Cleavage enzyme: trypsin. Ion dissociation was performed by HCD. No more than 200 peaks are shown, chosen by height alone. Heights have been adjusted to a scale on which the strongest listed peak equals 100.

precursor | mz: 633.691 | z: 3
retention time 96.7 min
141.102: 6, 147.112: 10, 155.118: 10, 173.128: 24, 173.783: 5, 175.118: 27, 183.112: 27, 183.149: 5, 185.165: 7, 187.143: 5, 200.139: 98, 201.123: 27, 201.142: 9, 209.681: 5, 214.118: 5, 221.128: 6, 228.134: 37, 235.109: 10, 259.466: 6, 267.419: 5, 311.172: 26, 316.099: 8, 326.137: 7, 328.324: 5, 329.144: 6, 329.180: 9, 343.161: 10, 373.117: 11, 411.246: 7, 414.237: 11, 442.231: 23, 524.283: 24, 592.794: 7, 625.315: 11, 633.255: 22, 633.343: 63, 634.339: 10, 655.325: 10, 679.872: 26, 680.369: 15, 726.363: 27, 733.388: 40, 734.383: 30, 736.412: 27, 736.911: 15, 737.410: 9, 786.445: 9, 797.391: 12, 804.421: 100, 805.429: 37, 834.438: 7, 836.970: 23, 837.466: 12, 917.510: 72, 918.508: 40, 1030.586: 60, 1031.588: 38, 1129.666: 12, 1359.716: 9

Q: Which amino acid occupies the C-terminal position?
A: Arginine, i.e. R.

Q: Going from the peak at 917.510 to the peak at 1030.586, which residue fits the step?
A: The gap amounts to 113.076; the matching residue is leucine or isoleucine (L/I) at residue mass 113.084.

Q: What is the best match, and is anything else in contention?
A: {"NLTVLDNVLIAGHQHVR": "firm"}

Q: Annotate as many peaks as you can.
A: 173.128 [internal-TV-CO], 175.118 [y1], 183.112 [internal-TV-H2O], 200.139 [a2], 201.123 [internal-TV], 201.142 [a2 iso1], 214.118 [internal-NV], 228.134 [b2], 311.172 [b3-H2O], 329.144 [internal-DNV], 329.180 [b3], 343.161 [internal-LDN], 411.246 [y3], 442.231 [internal-VLDN], 679.872 [y12^2+], 680.369 [y12^2+ iso1], 733.388 [y6], 736.412 [y13^2+], 736.911 [y13^2+ iso1], 737.410 [y13^2+ iso2], 804.421 [y7], 805.429 [y7 iso1], 917.510 [y8], 918.508 [y8 iso1], 1030.586 [y9], 1031.588 [y9 iso1], 1129.666 [y10]

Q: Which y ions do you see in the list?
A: y1, y3, y6, y7, y8, y9, y10, y12 and y13.

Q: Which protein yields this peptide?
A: High-affinity branched-chain amino acid ABC transporter ATP-binding protein LivG (livG, A0A1Z3N534, Bdellovibrio bacteriovorus), residues 99 to 115.

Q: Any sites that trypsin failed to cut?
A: No site was missed.